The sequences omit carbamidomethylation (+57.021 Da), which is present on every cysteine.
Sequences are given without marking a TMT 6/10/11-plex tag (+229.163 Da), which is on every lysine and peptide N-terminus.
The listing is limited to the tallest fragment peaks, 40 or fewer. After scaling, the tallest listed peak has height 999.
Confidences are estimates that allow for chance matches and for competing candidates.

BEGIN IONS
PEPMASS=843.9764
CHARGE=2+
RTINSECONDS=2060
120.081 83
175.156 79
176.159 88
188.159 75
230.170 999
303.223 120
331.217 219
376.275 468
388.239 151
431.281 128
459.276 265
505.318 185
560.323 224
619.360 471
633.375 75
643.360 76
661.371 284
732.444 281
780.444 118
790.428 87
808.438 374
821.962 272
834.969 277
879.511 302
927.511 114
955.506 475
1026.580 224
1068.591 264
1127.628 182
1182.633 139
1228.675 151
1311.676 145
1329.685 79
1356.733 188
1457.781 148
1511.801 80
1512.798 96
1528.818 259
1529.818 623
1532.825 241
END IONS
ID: TGATTFFINEK
Confidence: 0.99
Also possible: none found
PTMs: only the fixed ones
Chemical formula: C72[13C]8H125N15[15N]2O22
Intensity explained: 78%
Bond coverage: 10 of 10
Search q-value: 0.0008
Protein: Methionyl-tRNA formyltransferase (fmt, A0AAD0YWN2)
Observed mass: 1685.938 Da
Order not shown by the fragments: none
Peak identities: F immonium 120.08, cleaved tag 230.17, a1 303.22, b1 331.22, y1 376.28, b2 388.24, a3 431.28, b3 459.28, y2 505.32, b4 560.32, y3 619.36, a5 633.38, b5-H2O 643.36, b5 661.37, y4 732.44, a6 780.44, b6-H2O 790.43, b6 808.44, p-H2O++ 834.97, y5 879.51, a7 927.51, b7 955.51, y6 1026.58, b8 1068.59, y7 1127.63, b9 1182.63, y8 1228.68, b10 1311.68, y10 1356.73

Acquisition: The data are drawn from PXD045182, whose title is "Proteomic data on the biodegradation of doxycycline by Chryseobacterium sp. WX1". The sample derives from Chryseobacterium sp. P567. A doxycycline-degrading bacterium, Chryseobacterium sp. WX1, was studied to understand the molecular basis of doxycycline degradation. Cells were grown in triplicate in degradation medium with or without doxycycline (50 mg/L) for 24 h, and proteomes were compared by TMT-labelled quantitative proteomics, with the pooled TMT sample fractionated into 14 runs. Proteins were digested with trypsin. Acquisition details: instrument Orbitrap Exploris 480, fragmentation HCD.